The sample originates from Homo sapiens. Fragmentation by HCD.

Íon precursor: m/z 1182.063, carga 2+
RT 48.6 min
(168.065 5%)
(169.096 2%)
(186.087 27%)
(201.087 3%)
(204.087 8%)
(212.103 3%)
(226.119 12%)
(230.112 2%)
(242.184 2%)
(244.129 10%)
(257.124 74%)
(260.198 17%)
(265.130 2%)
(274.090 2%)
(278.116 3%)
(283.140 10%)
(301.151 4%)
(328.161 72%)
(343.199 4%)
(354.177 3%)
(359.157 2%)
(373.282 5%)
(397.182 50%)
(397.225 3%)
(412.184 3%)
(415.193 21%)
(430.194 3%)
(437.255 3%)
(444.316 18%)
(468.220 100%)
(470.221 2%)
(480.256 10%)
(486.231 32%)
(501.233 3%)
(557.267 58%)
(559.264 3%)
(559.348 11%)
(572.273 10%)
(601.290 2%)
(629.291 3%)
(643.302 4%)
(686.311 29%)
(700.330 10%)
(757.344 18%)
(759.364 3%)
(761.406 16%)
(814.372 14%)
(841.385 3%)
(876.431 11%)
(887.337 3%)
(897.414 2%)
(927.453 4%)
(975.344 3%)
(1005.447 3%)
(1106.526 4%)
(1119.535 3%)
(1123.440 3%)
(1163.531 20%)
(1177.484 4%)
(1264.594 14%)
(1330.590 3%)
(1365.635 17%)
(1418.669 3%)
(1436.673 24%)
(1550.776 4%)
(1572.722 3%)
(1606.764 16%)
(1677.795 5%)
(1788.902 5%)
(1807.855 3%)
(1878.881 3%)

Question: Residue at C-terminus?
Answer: That is lysine (K).

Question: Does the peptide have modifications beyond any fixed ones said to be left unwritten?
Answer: Yes, carbamylation on the N-terminus.

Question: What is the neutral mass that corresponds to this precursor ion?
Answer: Take the m/z, subtract 1.00728, multiply what remains by 2, and you get 2362.111 Da.

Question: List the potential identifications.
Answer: (carb)-AAAASAAEAGIATTGTEDSDDALLK (prob. 0.99)

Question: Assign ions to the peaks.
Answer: [(186.087, "b2"), (201.087, "internal AE"), (212.103, "internal AAS-H2O"), (230.112, "internal AAS"), (257.124, "b3"), (260.198, "y2"), (301.151, "internal AAAS"), (328.161, "b4"), (343.199, "internal GIAT"), (359.157, "internal SAAE"), (373.282, "y3"), (397.182, "b5-H2O"), (415.193, "b5"), (444.316, "y4"), (468.220, "b6-H2O"), (486.231, "b6"), (557.267, "b7"), (559.348, "y5"), (686.311, "b8"), (757.344, "b9"), (761.406, "y7"), (814.372, "b10"), (876.431, "y8"), (927.453, "b11"), (1106.526, "y10"), (1163.531, "y11"), (1264.594, "y12"), (1365.635, "y13"), (1418.669, "y14-H2O"), (1436.673, "y14"), (1606.764, "y16"), (1677.795, "y17")]